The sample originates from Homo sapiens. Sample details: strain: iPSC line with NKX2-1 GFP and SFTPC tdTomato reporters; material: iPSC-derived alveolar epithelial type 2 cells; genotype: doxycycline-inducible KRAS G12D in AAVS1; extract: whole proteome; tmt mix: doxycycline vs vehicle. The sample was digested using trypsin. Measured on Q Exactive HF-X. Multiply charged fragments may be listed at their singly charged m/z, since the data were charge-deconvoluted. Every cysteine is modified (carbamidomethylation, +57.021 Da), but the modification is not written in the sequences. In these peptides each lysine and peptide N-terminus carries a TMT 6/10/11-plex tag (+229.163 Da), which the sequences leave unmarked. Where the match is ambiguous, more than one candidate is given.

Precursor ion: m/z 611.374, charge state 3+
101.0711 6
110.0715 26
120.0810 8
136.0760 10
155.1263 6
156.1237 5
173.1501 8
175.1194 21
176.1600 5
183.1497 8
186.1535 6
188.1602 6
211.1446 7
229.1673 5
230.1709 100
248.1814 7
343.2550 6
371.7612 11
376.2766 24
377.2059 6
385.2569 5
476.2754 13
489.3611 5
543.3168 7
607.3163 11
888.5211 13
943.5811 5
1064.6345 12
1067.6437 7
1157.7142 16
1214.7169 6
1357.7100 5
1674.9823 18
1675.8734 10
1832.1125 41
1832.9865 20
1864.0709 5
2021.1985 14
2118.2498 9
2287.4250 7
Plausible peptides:
1. LDKEQAALEK, 0.90
Theoretical neutral mass: 1831.1023 Da
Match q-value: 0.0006
Precursor neutral mass: 1831.100 Da
Matched peaks: 101.0711 -> imm(Q); 230.1709 -> intact tag; 343.2550 -> b1; 376.2766 -> y1; 888.5211 -> y6; 1214.7169 -> b7; 1832.1125 -> precursor